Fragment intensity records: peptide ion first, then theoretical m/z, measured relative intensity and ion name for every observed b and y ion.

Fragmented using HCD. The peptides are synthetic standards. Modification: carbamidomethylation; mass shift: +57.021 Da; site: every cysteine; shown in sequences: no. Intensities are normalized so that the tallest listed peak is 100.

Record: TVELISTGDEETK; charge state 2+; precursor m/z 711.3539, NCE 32
mass=147.113;height=3.0 y1
mass=201.123;height=59.0 b2
mass=248.160;height=9.0 y2
mass=330.166;height=66.0 b3
mass=377.203;height=5.0 y3
mass=443.250;height=33.0 b4
mass=506.246;height=13.0 y4
mass=556.334;height=3.0 b5
mass=621.273;height=4.0 y5
mass=643.366;height=1.0 b6
mass=678.294;height=22.0 y6
mass=779.342;height=46.0 y7
mass=866.374;height=100.0 y8
mass=979.458;height=46.0 y9
mass=1092.542;height=22.0 y10
mass=1221.584;height=31.0 y11

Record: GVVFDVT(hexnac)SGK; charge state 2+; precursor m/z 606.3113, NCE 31
mass=157.097;height=78.0 b2
mass=204.134;height=17.0 y2
mass=256.166;height=100.0 b3
mass=291.166;height=58.0 y3
mass=403.234;height=8.0 b4
mass=518.261;height=50.0 b5
mass=595.293;height=5.0 y4
mass=617.329;height=49.0 b6
mass=694.362;height=6.0 y5
mass=809.389;height=35.0 y6
mass=956.457;height=60.0 y7
mass=1055.526;height=16.0 y8

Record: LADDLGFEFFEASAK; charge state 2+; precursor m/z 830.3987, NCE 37
mass=147.113;height=31.0 y1
mass=185.128;height=100.0 b2
mass=218.150;height=28.0 y2
mass=300.155;height=49.0 b3
mass=305.182;height=71.0 y3
mass=376.219;height=92.0 y4
mass=415.182;height=74.0 b4
mass=505.262;height=58.0 y5
mass=528.266;height=3.0 b5
mass=585.288;height=2.0 b6
mass=652.330;height=57.0 y6
mass=799.398;height=51.0 y7
mass=928.441;height=38.0 y8
mass=1075.510;height=20.0 y9
mass=1132.531;height=67.0 y10
mass=1245.615;height=11.0 y11
mass=1360.642;height=5.0 y12
mass=1475.669;height=5.0 y13
mass=1546.706;height=3.0 y14

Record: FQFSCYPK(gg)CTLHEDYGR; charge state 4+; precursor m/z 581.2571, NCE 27
mass=175.119;height=2.0 y1
mass=232.140;height=1.0 y2
mass=276.134;height=21.0 b2
mass=388.670;height=6.0 y6++
mass=395.204;height=7.0 y3
mass=423.203;height=4.0 b3
mass=445.212;height=1.0 y7++
mass=497.233;height=35.0 y11+++
mass=510.235;height=4.0 b4
mass=551.588;height=6.0 y12+++
mass=575.751;height=11.0 y9++
mass=604.931;height=8.0 y13+++
mass=633.942;height=8.0 y14+++
mass=639.273;height=8.0 y5
mass=670.265;height=6.0 b5
mass=682.965;height=25.0 y15+++
mass=696.820;height=10.0 y10++
mass=725.651;height=1.0 y16+++
mass=745.346;height=100.0 y11++
mass=776.332;height=7.0 y6
mass=826.878;height=22.0 y12++
mass=833.329;height=1.0 b6
mass=889.416;height=2.0 y7
mass=906.895;height=10.0 y13++
mass=950.409;height=7.0 y14++
mass=990.464;height=2.0 y8
mass=1150.495;height=3.0 y9

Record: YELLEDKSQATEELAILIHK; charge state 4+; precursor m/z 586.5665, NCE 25
mass=147.113;height=5.0 y1
mass=284.172;height=5.0 y2
mass=293.113;height=58.0 b2
mass=312.216;height=3.0 y5++
mass=347.734;height=4.0 y6++
mass=397.256;height=7.0 y3
mass=404.276;height=4.0 y7++
mass=406.197;height=14.0 b3
mass=510.340;height=12.0 y4
mass=519.281;height=3.0 b4
mass=527.638;height=2.0 y14+++
mass=533.319;height=1.0 y9++
mass=565.981;height=7.0 y15+++
mass=583.843;height=4.0 y10++
mass=608.995;height=14.0 y16+++
mass=619.361;height=3.0 y11++
mass=623.424;height=17.0 y5
mass=646.690;height=46.0 y17+++
mass=648.324;height=1.0 b5
mass=683.390;height=1.0 y12++
mass=684.384;height=100.0 y18+++
mass=694.461;height=18.0 y6
mass=704.336;height=3.0 b12++
mass=726.906;height=3.0 y13++
mass=727.398;height=19.0 y19+++
mass=768.857;height=9.0 b13++
mass=790.954;height=2.0 y14++
mass=807.545;height=5.0 y7
mass=825.399;height=3.0 b14++
mass=848.467;height=3.0 y15++
mass=860.917;height=3.0 b15++
mass=912.989;height=8.0 y16++
mass=936.588;height=3.0 y8
mass=969.531;height=5.0 y17++